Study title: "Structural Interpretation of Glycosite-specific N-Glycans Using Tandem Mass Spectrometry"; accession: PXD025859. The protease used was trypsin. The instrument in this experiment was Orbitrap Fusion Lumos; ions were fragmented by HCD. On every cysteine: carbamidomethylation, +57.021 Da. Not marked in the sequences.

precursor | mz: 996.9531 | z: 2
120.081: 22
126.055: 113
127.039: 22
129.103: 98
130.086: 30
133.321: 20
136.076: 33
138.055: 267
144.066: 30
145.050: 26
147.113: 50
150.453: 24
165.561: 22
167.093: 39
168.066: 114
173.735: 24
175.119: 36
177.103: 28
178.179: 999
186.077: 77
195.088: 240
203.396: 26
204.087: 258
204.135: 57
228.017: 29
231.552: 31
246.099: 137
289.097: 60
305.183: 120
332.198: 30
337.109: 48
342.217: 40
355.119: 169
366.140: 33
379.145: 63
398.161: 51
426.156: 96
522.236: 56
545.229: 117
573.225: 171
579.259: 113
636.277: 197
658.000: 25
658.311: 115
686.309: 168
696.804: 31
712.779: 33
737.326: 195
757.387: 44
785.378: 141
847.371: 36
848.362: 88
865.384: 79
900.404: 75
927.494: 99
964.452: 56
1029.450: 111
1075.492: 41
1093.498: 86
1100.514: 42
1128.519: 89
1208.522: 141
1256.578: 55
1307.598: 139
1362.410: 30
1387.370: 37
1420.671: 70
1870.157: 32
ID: HGCAFLVDEVQTGGGCTGK
Est. probability: 0.99
PTMs: only the fixed ones | Formula: C82H129N25O29S2 | Error: +4.4 ppm | Cleavages seen: 16 of 18 | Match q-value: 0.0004 | Measured neutral mass: 1991.892 Da | Stretches of unproven order: H1-G2, G15-C16
Annotation: imm(F) at 120.081, y1-H2O at 129.103, y1-NH3 at 130.086, y1 at 147.113, a2 at 167.093, b2 at 195.088, y2 at 204.135, internal GCA at 289.097, y3 at 305.183, internal AFL at 332.198, b3-H2O at 337.109, b3 at 355.119, internal CAF at 379.145, a4 at 398.161, b4 at 426.156, y5 at 522.236, a5 at 545.229, b5 at 573.225, y6 at 579.259, y7 at 636.277, a6 at 658.311, b6 at 686.309, y8 at 737.326, a7 at 757.387, b7 at 785.378, y9-H2O at 847.371, y9-NH3 at 848.362, y9 at 865.384, b8 at 900.404, y10 at 964.452, b9 at 1029.450, y11-H2O at 1075.492, y11 at 1093.498, b10 at 1128.519, y12 at 1208.522, b11 at 1256.578, y13 at 1307.598, y14 at 1420.671